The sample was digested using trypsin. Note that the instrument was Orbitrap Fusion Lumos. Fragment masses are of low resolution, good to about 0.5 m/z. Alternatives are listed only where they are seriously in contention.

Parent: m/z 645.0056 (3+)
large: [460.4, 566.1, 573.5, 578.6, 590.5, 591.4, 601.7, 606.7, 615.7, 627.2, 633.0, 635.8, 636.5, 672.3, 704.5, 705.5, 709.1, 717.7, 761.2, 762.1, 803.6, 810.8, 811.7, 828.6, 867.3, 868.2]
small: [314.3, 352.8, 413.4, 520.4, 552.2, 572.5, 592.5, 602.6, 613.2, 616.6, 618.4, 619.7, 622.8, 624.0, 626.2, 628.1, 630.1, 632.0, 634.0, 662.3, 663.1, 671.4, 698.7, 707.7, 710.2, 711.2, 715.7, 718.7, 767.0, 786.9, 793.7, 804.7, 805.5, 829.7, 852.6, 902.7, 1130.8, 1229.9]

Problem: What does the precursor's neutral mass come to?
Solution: The neutral mass is 1931.995 Da, from (m/z − 1.00728) × 3.

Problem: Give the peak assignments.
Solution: 520.4 y5; 704.5 y7 +IA; 352.8 y7^2+; 803.6 y8 +V; 717.7 y13^2+; 761.2 y14^2+ +S; 810.8 y15^2+ +V; 867.3 y16^2+ +L; 578.6 y16^3+; 314.3 b3 +SLL; 413.4 b4 +V; 1130.8 b10; 566.1 b10^2+; 1229.9 b11 +V; 615.7 b11^2+; 672.3 b12^2+ +I; 707.7 b13^2+ +A; 573.5 y6-18; 606.7 b11-18^2+; 705.5 y7 isotope; 804.7 y8 isotope

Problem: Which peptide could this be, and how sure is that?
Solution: {"SLLVSPDRDFVIANDGSK": "99%"}

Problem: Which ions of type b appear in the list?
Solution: b3, b4, b10, b11, b12 and b13.

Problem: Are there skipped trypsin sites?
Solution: 1, located after R8.